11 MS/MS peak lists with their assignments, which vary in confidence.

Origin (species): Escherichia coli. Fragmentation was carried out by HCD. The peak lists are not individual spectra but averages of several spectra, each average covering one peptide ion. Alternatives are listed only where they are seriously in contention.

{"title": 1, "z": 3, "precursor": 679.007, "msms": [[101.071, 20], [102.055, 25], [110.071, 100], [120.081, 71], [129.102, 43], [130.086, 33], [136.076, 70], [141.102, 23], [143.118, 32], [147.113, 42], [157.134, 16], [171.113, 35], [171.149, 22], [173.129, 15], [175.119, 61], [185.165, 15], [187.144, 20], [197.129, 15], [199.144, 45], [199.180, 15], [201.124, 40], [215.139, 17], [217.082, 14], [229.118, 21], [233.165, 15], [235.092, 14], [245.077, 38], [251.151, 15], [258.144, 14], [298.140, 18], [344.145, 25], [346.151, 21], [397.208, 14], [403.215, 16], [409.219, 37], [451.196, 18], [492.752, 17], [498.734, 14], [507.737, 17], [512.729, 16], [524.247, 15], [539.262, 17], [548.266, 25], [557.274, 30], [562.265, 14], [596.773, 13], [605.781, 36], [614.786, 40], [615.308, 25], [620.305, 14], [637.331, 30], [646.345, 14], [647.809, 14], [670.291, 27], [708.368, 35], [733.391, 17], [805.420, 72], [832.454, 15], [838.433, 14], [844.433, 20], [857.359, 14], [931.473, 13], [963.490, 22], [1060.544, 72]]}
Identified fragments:
mz,ion
175.119,y1
409.219,y3
524.247,y4
637.331,y5
708.368,y6
805.420,y7
403.215,y7(2+)
963.490,y9
171.113,b2
838.433,b9
620.305,y5-NH3
143.118,a2
397.208,int PALD
110.071,immonium H
120.081,immonium F
136.076,immonium Y
Putative peptide: VAIGTAHGMYASAPALDFSR
Probability: 90%

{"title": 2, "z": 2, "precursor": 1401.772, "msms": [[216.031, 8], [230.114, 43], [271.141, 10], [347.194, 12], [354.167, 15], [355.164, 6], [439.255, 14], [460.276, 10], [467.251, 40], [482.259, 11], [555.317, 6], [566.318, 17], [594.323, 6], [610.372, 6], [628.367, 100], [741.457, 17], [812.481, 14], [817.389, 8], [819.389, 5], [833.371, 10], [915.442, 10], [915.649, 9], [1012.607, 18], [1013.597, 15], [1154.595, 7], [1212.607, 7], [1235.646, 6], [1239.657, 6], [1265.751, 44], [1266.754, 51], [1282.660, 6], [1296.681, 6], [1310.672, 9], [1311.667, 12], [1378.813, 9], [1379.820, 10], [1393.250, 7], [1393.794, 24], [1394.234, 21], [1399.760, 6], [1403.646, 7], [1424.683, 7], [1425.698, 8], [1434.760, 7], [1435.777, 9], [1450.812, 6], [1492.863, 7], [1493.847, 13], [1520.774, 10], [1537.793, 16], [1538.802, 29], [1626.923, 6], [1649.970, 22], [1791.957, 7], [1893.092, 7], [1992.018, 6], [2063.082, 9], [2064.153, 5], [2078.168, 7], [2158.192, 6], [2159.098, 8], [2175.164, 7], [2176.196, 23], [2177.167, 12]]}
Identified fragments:
mz,ion
347.194,y3
460.276,y4
628.367,y6
741.457,y7
812.481,y8
1012.607,y10
1265.751,y13
1378.813,y14
1492.863,y15
1154.595,b11
1310.672,b13
1424.683,b14
1537.793,b15
2175.164,b22
610.372,y6-H2O
1520.774,b15-NH3
2158.192,b22-NH3
1282.660,a13
1393.250,parent-NH3(2+)
271.141,int GVN
482.259,int PALAE
1013.597,y10 isotope
1266.754,y13 isotope
1311.667,b13 isotope
1379.820,y14 isotope
1425.698,b14 isotope
1493.847,y15 isotope
1538.802,b15 isotope
Putative peptide: VLNNGDLGENKGVNLPGVSIALPALAEK
Probability: 90%

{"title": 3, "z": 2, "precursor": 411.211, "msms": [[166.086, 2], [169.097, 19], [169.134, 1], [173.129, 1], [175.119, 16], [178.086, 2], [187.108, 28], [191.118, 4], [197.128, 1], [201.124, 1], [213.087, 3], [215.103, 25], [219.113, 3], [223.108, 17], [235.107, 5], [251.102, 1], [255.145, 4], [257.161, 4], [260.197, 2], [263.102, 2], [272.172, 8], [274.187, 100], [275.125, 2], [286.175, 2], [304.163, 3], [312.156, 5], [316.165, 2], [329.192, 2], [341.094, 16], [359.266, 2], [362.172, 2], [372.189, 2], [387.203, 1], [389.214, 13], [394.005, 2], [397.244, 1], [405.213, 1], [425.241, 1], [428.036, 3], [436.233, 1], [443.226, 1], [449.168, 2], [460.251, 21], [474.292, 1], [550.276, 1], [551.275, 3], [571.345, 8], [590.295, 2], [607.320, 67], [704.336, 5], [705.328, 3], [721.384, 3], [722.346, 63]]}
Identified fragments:
mz,ion
175.119,y1
274.187,y2
389.214,y3
460.251,y4
607.320,y5
304.163,y5(2+)
722.346,y6
215.103,b2
362.172,b3
257.161,y2-NH3
372.189,y3-NH3
443.226,y4-NH3
590.295,y5-NH3
704.336,y6-H2O
187.108,a2
191.118,int FA-CO
219.113,int FA
235.107,int DF-CO
263.102,int DF
449.168,int DFAD
705.328,y6-H2O isotope
Putative peptide: VDFADVR
Probability: 99%

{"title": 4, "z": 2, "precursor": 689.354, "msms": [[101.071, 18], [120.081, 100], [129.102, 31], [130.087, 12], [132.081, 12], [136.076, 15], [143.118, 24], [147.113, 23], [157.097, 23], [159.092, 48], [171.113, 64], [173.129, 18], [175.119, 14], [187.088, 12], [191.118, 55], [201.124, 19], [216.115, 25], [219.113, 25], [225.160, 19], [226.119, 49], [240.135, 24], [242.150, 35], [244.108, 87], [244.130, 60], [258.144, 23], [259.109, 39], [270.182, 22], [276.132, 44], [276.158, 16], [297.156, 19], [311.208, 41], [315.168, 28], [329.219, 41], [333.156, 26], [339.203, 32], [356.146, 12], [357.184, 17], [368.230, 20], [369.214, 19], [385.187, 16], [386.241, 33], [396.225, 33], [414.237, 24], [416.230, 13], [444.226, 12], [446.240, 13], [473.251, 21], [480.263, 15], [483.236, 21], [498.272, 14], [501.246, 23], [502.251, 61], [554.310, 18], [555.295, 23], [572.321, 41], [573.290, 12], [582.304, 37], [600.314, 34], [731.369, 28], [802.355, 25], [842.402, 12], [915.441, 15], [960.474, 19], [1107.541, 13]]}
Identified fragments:
mz,ion
147.113,y1
731.369,y8
171.113,b2
270.182,b3
960.474,b10
129.102,y1-H2O
130.087,y1-NH3
201.124,y2-NH3
357.184,y8-H2O(2+)
842.402,y9-NH3
143.118,a2
101.071,immonium Q
120.081,immonium F
Putative peptide: VAVF(deam)TQGANAEAAK
Probability: 90%

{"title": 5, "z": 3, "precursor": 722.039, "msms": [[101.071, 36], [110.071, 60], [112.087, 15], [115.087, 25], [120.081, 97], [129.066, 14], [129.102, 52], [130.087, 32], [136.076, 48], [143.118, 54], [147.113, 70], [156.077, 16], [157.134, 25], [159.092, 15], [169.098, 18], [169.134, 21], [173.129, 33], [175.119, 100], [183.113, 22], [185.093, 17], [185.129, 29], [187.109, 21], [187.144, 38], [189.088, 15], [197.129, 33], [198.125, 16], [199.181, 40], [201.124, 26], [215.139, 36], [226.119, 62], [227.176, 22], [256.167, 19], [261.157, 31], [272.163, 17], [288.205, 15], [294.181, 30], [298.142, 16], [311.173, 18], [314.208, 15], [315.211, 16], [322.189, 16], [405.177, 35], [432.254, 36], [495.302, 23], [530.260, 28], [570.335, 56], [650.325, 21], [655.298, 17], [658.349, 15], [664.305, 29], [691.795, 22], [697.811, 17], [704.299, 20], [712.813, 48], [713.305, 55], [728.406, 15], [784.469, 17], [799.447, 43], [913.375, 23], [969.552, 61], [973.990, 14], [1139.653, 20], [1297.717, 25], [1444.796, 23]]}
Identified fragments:
mz,ion
147.113,y1
261.157,y2
728.406,y6
799.447,y7
969.552,y9
1139.653,y11
570.335,y11(2+)
1297.717,y13
1444.796,y14
129.102,y1-H2O
130.087,y1-NH3
272.163,int TGL
101.071,immonium Q
112.087,immonium R-NH3
120.081,immonium F
136.076,immonium Y
Putative peptide: V(ox)TDPQYFGTGLGIAVRPDNK
Probability: 90%

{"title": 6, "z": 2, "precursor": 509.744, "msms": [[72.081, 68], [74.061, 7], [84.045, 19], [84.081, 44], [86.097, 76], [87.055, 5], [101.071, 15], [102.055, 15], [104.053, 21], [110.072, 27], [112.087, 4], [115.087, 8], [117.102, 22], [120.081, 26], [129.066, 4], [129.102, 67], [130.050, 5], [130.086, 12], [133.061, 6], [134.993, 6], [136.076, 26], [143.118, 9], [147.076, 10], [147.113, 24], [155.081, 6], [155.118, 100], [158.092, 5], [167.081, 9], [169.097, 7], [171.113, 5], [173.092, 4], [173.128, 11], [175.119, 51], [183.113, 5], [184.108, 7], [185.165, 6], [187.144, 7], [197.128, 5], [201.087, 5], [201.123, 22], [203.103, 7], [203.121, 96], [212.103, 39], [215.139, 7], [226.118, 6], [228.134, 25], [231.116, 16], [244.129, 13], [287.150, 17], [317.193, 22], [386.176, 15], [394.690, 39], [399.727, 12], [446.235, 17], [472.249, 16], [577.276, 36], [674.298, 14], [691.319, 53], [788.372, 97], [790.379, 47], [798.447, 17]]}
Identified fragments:
mz,ion
175.119,y1
317.193,y3
446.235,y4
577.276,y5
691.319,y6
788.372,y7
394.690,y7(2+)
231.116,b2
158.092,y1-NH3
674.298,y6-NH3
386.176,y7-NH3(2+)
203.121,a2
72.081,immonium V
84.045,immonium E-H2O
87.055,immonium N
102.055,immonium E
104.053,immonium M
112.087,immonium R-NH3
Putative peptide: VMPNMEAAR
Probability: 99%

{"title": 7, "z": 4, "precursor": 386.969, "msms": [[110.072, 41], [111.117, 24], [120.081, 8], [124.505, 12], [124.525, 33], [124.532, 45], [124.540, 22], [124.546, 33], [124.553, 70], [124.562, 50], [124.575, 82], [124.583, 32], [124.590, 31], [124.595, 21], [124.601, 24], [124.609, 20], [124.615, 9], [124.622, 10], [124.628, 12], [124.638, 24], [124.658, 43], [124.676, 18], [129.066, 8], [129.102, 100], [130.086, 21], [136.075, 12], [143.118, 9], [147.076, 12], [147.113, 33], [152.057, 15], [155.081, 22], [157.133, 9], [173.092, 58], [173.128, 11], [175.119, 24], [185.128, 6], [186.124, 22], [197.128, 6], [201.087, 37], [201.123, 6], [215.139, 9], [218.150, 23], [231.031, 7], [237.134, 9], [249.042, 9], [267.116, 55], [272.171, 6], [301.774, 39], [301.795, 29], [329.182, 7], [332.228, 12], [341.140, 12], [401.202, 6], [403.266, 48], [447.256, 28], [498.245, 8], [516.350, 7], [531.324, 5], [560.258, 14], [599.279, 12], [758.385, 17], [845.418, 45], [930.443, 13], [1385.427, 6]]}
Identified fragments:
mz,ion
147.113,y1
332.228,y3
403.266,y4
516.350,y5
237.134,b2
560.258,b5
401.202,b8(2+)
930.443,b9
129.102,y1-H2O
130.086,y1-NH3
110.072,immonium H
Putative peptide: VHEGHVAAEVIAGKK
Probability: 90%

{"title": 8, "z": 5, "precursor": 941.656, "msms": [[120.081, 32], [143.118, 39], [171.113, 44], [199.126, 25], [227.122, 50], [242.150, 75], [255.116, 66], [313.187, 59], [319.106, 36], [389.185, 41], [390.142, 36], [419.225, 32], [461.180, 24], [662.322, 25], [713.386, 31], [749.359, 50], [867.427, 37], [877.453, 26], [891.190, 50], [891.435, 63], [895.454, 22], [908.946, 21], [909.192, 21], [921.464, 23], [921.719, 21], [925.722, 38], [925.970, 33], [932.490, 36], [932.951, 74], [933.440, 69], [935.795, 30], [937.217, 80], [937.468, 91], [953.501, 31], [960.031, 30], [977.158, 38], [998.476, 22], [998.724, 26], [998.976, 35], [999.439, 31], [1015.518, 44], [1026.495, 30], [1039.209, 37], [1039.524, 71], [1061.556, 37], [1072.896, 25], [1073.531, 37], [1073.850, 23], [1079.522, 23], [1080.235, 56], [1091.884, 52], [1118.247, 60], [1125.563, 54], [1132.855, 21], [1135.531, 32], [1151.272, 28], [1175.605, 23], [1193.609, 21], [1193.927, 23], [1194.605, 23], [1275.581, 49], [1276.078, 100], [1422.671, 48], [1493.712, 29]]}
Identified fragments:
mz,ion
998.476,y17(2+)
1026.495,y28(3+)
171.113,b2
713.386,b7
867.427,b9
1194.605,b12
143.118,a2
120.081,immonium F
998.976,y17(2+) isotope
Putative peptide: VALTEAQPGDVLLC(cam)C(cam)FGSSVPN(deam)HAAIYC(cam)GDGELLHHIPEQLSK
Probability: 60%

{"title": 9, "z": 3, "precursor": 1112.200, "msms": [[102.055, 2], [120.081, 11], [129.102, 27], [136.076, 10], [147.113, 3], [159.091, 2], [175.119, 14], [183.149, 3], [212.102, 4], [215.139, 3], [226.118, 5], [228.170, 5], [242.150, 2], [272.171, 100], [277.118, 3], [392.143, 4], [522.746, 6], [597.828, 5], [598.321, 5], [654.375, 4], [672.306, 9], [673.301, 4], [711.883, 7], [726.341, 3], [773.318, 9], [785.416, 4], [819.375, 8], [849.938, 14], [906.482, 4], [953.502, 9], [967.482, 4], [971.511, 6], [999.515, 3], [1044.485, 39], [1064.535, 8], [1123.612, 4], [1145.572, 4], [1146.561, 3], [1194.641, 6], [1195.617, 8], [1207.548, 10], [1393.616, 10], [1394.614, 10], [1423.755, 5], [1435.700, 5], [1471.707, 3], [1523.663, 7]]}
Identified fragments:
mz,ion
175.119,y1
272.171,y2
673.301,y6
1394.614,y12
1523.663,y13
228.170,b2
953.502,b8
1123.612,b10
1194.641,b11
597.828,b11(2+)
654.375,b12(2+)
711.883,b13(2+)
785.416,b14(2+)
849.938,b15(2+)
906.482,b16(2+)
999.515,b18(2+)
1145.572,b20(2+)
226.118,int PQ
242.150,int GLA
277.118,int FE
392.143,int DFE
726.341,int PIRDED
102.055,immonium E
120.081,immonium F
136.076,immonium Y
598.321,b11(2+) isotope
Putative peptide: VKPIRDEDGLAIDFEIEGEYPQFGN(deam)NDPR
Probability: 45%
Not ruled out: VKPIRDEDGLAIDFEIEGEYPQFGNN(deam)DPR, 45%; VKPIRDEDGLAIDFEIEGEYPQ(deam)FGNNDPR, 5%

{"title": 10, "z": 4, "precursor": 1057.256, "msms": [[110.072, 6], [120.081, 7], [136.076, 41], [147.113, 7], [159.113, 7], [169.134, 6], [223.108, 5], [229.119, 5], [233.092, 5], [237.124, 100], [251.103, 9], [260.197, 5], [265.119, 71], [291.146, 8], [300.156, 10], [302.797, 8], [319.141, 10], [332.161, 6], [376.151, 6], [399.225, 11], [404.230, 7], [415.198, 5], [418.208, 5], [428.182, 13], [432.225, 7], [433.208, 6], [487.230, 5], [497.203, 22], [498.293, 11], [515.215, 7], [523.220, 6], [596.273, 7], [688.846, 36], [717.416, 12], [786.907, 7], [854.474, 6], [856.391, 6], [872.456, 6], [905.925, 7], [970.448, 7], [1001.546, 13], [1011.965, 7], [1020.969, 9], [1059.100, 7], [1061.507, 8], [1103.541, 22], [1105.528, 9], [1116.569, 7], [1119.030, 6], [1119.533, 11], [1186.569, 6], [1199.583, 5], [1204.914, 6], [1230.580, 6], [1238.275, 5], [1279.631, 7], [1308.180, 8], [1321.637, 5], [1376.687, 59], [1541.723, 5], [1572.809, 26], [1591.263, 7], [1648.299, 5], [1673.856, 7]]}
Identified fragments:
mz,ion
147.113,y1
260.197,y2
717.416,y7
854.474,y8
1001.546,y9
1116.569,y10
1279.631,y11
1376.687,y12
688.846,y12(2+)
1572.809,y14
786.907,y14(2+)
1673.856,y15
1541.723,y27(2+)
1591.263,y28(2+)
1204.914,y33(3+)
265.119,b2
428.182,b3
515.215,b4
497.203,b4-H2O
596.273,b5-H2O
237.124,a2
223.108,int YS-CO
229.119,int VE
233.092,int YS-H2O
251.103,int YS
300.156,int GEL
319.141,int GGGF
376.151,int PYD
523.220,int PYDF
110.072,immonium H
120.081,immonium F
136.076,immonium Y
Putative peptide: TYYSVGGGFIVEEEHFGLSHDVETPVPYDFHSAGELLK
Probability: 90%

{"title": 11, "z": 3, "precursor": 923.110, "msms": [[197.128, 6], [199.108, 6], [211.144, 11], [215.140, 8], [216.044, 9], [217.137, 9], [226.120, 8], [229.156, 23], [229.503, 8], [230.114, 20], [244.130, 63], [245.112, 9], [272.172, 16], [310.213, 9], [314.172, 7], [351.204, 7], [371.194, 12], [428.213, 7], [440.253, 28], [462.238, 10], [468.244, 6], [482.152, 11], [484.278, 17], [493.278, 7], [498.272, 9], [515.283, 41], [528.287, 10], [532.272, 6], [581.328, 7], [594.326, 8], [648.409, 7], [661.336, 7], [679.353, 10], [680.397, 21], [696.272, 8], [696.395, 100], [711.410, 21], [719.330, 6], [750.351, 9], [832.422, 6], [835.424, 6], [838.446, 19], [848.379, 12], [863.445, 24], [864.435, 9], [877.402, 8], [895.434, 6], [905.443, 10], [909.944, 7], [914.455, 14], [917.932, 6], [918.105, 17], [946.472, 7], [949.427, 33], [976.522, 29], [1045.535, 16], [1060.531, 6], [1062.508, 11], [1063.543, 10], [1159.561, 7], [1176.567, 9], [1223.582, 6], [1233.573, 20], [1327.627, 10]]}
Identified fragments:
mz,ion
462.238,y3
719.330,y5
848.379,y6
949.427,y7
1062.508,y8
1176.567,y9
1233.573,y10
750.351,b8
863.445,b9
976.522,b10
1063.543,b11
532.272,b11(2+)
909.944,b18(2+)
1159.561,y9-NH3
1045.535,b11-H2O
864.435,b9 isotope
Putative peptide: VAQGAHADLISIDNEGNITEQEWEK
Probability: 90%